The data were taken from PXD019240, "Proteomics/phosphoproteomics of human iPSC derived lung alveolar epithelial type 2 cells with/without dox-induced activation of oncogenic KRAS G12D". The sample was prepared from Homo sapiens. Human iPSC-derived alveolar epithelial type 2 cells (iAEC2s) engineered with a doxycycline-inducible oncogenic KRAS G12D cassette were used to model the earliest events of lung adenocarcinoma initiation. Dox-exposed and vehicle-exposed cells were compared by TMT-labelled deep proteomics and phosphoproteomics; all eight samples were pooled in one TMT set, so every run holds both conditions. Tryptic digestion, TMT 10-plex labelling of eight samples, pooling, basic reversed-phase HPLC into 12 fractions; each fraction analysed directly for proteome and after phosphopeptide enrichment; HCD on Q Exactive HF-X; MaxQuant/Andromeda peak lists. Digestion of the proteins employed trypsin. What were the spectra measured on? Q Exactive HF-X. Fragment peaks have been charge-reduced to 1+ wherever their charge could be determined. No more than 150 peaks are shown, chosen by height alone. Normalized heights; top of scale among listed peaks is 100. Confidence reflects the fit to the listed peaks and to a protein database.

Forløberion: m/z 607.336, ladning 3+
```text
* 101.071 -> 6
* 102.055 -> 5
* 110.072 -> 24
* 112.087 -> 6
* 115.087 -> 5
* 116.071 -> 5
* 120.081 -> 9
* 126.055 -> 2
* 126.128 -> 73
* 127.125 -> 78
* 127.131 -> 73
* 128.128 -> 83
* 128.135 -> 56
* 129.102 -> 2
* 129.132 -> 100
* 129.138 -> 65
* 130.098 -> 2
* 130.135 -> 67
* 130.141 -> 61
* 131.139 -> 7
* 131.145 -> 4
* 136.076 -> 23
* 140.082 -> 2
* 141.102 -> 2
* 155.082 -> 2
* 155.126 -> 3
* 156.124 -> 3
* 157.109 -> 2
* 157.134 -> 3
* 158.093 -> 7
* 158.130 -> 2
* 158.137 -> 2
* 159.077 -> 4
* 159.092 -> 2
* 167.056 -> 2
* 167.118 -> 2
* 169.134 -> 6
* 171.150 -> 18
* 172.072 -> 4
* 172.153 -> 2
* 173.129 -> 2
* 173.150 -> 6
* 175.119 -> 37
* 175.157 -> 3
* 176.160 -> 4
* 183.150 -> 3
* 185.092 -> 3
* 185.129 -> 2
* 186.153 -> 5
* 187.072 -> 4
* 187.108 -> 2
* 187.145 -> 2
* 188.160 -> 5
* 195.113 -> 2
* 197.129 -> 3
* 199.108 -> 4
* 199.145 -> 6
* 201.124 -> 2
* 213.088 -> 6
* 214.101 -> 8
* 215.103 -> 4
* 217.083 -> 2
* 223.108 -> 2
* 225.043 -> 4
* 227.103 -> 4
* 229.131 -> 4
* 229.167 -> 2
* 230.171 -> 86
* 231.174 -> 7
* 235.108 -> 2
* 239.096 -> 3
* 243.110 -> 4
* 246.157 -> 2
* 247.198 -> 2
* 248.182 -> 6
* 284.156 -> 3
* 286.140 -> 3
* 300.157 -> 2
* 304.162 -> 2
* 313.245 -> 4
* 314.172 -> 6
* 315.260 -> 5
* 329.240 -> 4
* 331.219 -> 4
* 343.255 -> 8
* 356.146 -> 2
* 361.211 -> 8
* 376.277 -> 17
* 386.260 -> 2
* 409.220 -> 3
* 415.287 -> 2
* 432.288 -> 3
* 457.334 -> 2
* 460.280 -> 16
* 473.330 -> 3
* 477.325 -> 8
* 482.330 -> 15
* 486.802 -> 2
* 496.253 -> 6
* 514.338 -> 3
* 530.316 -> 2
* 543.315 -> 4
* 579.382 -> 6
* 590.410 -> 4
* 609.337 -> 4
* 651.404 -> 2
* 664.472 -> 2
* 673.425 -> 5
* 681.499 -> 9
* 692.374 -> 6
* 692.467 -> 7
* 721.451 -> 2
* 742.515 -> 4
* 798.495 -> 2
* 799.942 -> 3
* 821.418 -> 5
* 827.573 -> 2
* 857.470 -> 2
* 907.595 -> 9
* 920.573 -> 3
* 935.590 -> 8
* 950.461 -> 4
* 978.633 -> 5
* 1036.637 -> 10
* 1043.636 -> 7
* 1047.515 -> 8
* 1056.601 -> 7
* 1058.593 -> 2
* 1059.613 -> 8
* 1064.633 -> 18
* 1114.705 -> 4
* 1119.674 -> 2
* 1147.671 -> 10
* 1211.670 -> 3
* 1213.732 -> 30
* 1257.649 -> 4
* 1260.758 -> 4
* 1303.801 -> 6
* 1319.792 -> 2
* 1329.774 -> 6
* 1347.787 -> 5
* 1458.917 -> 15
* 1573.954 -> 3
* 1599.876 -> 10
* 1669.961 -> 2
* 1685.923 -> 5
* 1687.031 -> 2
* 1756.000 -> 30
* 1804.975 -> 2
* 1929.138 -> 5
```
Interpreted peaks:
m/z 102.055: immonium E
m/z 112.087: immonium R-NH3
m/z 126.128: reporter ion
m/z 127.125: reporter ion
m/z 127.131: reporter ion
m/z 128.128: reporter ion
m/z 128.135: reporter ion
m/z 129.132: reporter ion
m/z 129.138: reporter ion
m/z 130.135: reporter ion
m/z 130.141: reporter ion
m/z 131.139: reporter ion
m/z 131.145: reporter ion
m/z 136.076: immonium Y
m/z 157.109: y1-H2O
m/z 158.093: y1-NH3
m/z 175.119: y1
m/z 229.131: y2-NH3
m/z 230.171: cleaved tag
m/z 231.174: cleaved tag M+1
m/z 246.157: y2
m/z 315.260: a1
m/z 343.255: b1
m/z 356.146: int. PEE
m/z 409.220: y3
m/z 482.330: b2-NH3
m/z 496.253: y4
m/z 579.382: b3-NH3
m/z 609.337: y5
m/z 692.374: y6-CH4SO
m/z 692.467: b4-NH3
m/z 821.418: y7-CH4SO
m/z 907.595: a6
m/z 935.590: b6
m/z 950.461: y8-CH4SO
m/z 1036.637: a7
m/z 1047.515: y9-CH4SO
m/z 1064.633: b7
m/z 1147.671: b8-CH4SO
m/z 1211.670: b8
m/z 1257.649: y11-CH4SO
m/z 1260.758: b9-CH4SO
m/z 1347.787: b10-CH4SO
Sequences that fit:
#1 (+229.16)-IRPLPEEM(+15.99)LSYAR (0.99)
Mods: a TMT 6/10/11-plex tag on the N-terminus and oxidation on M8; Chemical formula: C78[13C]4H135N20[15N]O23S; Cleavages seen: 8 of 12; Protein match: Exosome complex component 10 (EXOSC10, Q01780); Protein positions: 426-438; Protein's organism: Homo sapiens